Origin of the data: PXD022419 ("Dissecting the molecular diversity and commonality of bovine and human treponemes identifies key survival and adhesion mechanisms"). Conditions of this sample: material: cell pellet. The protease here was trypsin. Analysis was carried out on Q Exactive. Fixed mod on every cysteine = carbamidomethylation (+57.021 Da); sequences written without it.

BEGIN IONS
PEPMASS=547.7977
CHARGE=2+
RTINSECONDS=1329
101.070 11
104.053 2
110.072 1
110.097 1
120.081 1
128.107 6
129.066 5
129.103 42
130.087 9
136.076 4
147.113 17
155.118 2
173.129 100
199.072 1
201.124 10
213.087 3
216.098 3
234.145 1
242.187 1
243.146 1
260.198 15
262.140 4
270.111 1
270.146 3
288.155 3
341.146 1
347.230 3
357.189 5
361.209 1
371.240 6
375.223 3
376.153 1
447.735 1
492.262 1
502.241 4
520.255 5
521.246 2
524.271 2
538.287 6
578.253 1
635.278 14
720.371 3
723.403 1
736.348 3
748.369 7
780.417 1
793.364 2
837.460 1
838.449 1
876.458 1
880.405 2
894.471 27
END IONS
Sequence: TVGGGGKYDLK
Confidence: 99%
Alternative assignments: none in contention
Modifications: none
Formula: C48H79N13O16
Calculated mass: 1093.5768 Da
Precursor error: +3.7 ppm
Backbone bonds with an ion: 8 of 10
Precursor neutral mass: 1093.581 Da
Order taken from the database: T1-V2, G6-K7
Peak identities: 129.103 [y1-H2O]; 130.087 [y1-NH3]; 136.076 [Y immonium]; 147.113 [y1]; 173.129 [a2]; 201.124 [b2]; 242.187 [y2-H2O]; 243.146 [int(GGK)]; 260.198 [y2]; 270.146 [b7-H2O^2+]; 375.223 [y3]; 447.735 [y9^2+]; 538.287 [y4]; 720.371 [b8]; 723.403 [y6]; 780.417 [y7]; 837.460 [y8]; 876.458 [y9-H2O]; 894.471 [y9]